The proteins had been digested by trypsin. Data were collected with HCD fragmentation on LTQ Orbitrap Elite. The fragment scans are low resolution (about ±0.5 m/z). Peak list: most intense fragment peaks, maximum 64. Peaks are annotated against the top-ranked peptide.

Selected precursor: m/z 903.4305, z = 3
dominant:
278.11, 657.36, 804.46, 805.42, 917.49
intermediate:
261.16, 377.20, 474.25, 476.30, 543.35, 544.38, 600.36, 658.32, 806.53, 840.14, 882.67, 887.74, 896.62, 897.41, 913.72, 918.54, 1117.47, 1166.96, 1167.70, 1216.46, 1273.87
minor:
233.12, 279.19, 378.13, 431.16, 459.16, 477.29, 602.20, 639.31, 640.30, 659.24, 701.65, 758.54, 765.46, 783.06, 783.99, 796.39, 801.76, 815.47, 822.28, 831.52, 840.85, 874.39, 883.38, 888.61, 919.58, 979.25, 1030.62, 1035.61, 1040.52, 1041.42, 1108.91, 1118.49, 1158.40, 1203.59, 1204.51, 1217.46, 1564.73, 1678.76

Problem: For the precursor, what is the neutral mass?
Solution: Subtract 1.00728 from the m/z and multiply the result by 3: 2707.270 Da.

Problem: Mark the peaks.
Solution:
- y2, 261.16
- y5, 543.35
- y6, 600.36
- y7, 657.36
- y8, 804.46
- y9, 917.49
- y10, 1030.62
- y18 2+, 913.72
- y19 2+, 979.25
- y20 2+, 1035.61
- y21 2+, 1117.47
- y22 2+, 1166.96
- y23 2+, 1216.46
- b2, 278.11
- b3, 377.20
- b4, 476.30
- b7, 883.38
- b14, 1564.73
- b14 2+, 783.06
- b15, 1678.76
- b15 2+, 840.14
- b16 2+, 896.62
- y7-NH3, 640.30
- b16-H2O 2+ or b16-NH3 2+, 887.74
- b3 iso1, 378.13
- y7 iso1, 658.32
- y8 iso1, 805.42
- y9 iso1, 918.54

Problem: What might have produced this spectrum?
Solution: YNVVYLMHGGGEDENLLFGGPGQNK
Confidence in the match: confident, 99%

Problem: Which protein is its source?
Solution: cellulase (Ccel_0920, B8I8Q5, Ruminiclostridium cellulolyticum), residues 89 to 113.

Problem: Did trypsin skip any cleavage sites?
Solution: No.

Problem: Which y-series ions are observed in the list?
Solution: y2, y5, y6, y7, y8, y9, y10, y18, y19, y20, y21, y22 and y23.